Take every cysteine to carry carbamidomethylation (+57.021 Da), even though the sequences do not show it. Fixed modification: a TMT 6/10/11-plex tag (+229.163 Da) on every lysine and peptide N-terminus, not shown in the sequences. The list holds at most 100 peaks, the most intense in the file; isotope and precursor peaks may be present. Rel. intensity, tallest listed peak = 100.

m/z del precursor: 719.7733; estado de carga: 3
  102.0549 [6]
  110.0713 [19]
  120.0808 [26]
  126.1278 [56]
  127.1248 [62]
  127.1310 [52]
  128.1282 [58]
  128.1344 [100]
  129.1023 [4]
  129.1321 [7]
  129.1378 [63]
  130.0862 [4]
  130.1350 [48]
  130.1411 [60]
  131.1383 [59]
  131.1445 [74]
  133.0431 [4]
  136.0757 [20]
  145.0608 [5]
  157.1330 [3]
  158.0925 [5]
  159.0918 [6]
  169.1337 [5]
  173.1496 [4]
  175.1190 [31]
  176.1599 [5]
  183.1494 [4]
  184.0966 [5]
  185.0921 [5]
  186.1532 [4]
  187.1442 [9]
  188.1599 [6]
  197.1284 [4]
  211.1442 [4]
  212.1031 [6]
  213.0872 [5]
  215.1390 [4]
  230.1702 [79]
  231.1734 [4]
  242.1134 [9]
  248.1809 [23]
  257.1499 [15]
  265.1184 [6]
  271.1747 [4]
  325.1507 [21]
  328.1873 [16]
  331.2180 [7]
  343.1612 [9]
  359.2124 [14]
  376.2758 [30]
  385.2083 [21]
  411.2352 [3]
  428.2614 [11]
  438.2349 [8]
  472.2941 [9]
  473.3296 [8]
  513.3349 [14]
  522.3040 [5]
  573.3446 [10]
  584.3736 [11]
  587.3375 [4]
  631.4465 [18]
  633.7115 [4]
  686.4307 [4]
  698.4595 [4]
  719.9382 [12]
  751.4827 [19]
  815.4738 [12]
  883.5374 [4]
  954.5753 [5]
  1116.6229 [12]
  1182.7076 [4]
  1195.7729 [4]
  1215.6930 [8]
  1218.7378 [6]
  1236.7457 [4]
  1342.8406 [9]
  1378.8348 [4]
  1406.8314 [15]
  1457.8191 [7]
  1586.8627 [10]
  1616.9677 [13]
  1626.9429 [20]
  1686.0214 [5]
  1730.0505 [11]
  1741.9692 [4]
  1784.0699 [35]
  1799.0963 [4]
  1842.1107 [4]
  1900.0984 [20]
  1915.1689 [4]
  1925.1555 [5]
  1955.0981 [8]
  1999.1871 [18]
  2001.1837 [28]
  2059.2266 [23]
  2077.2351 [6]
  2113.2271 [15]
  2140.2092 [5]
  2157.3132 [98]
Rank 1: ELTIEFSKPLLPVGR (99%)
Modifications: only the fixed ones
Molecular formula: C95[13C]8H171N21[15N]2O26
Calculated mass: 2156.2975 Da
Bond coverage: 10 of 14
Protein match: Eukaryotic translation initiation factor 4 gamma 3 (EIF4G3, O43432)
Taxon: Homo sapiens
Neutral mass: 2156.298 Da
Residues the ladder does not order: S7-K8, P9-L10, P12-G14
Assignments:
- y1, 175.1190
- y4, 428.2614
- y5++, 271.1747
- y7, 751.4827
- y9, 1195.7729
- y10, 1342.8406
- y13, 1686.0214
- y14, 1799.0963
- b1, 359.2124
- b2, 472.2941
- b3, 573.3446
- b4, 686.4307
- b5, 815.4738
- b8, 1406.8314
- b10, 1616.9677
- b11, 1730.0505
- y1-NH3, 158.0925
- y4-NH3, 411.2352
- b13-H2O++, 954.5753
- a1, 331.2180
- a8, 1378.8348
- prec, 2157.3132
- imm(E), 102.0549
- imm(F), 120.0808
- intact tag, 230.1702
- reporter, 126.1278
- reporter, 127.1248
- reporter, 127.1310
- reporter, 128.1282
- reporter, 128.1344
- reporter, 129.1321
- reporter, 129.1378
- reporter, 130.1350
- reporter, 130.1411
- reporter, 131.1383
- reporter, 131.1445
- intact tag isotope, 231.1734

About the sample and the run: The biological material was derived from Homo sapiens. Sample details: material: esophageal biopsy; multiplexed: Barrett's esophagus, paired adjacent normal and non-Barrett's control biopsies. The protease here was trypsin. Acquired on Q Exactive HF-X. Peaks come from MaxQuant's processed lists, in which most multiply charged fragments are given as 1+.